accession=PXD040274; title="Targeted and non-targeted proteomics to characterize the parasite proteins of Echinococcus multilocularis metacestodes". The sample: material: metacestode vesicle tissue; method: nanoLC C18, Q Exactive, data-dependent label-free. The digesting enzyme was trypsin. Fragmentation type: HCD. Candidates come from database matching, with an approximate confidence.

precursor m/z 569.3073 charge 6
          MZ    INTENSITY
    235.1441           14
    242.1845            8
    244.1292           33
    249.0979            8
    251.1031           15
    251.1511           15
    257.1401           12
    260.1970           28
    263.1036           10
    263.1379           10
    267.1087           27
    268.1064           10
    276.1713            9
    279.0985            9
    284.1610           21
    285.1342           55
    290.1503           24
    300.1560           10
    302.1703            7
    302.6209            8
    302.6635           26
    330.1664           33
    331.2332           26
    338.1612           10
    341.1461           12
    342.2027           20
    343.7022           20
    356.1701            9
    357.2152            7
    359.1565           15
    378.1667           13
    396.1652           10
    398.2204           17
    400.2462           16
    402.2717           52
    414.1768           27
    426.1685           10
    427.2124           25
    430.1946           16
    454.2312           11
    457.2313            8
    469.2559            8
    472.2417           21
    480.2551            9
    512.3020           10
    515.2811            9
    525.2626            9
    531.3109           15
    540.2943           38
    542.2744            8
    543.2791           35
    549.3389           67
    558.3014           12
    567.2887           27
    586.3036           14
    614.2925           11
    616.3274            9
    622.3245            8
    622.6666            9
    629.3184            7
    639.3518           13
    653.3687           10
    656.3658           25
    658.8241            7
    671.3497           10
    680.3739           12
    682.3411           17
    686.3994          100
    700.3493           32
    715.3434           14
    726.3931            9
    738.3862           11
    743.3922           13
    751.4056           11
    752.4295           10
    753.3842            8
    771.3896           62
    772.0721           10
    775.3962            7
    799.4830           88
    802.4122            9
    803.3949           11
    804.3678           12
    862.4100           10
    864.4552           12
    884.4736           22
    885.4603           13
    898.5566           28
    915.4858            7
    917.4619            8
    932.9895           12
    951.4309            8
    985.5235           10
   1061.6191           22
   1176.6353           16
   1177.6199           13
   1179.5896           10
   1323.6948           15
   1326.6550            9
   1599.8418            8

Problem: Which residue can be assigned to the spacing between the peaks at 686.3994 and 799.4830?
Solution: The difference is 113.0836, which corresponds to leucine or isoleucine (L/I), residue mass 113.0841.

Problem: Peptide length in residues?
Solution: It has 29 residues.

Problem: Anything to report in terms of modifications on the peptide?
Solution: Modifications to report: none.

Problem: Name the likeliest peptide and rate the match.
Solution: TIDLLDKDALTSLFHEFKFDYVIHFAALK 0.99

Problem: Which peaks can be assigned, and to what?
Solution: [(260.1970, "y2+"), (331.2332, "y3+"), (402.2717, "y4+"), (549.3389, "y5+"), (686.3994, "y6+"), (343.7022, "y6++"), (799.4830, "y7+"), (400.2462, "y7++"), (898.5566, "y8+"), (1061.6191, "y9+"), (531.3109, "y9++"), (1176.6353, "y10+"), (1323.6948, "y11+"), (726.3931, "y12++"), (864.4552, "y14++"), (932.9895, "y15++"), (622.3245, "y15+++"), (330.1664, "b3+"), (671.3497, "b6+"), (985.5235, "b9+"), (242.1845, "y2-H2O+"), (302.1703, "a3+"), (290.1503, "int FAA"), (300.1560, "int DAL"), (342.2027, "int IDL"), (356.1701, "int HFA"), (357.2152, "int LDK"), (359.1565, "int DKD"), (378.1667, "int DYV"), (396.1652, "int FHE-H2O"), (398.2204, "int LFH"), (414.1768, "int FHE"), (426.1685, "int FDY"), (430.1946, "int DKDA"), (457.2313, "int DLLD"), (469.2559, "int IHFA"), (472.2417, "int LDKD"), (542.2744, "int HEFK")]

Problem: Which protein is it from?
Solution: UDP-glucose 4-epimerase (EmuJ_000984800, A0A068YIL7), residues 63 to 91.

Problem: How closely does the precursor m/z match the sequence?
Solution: Referenced to the computed m/z of 569.3066, the error is +1.1 ppm.

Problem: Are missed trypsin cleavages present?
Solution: Uncut after K7 and K18; total 2.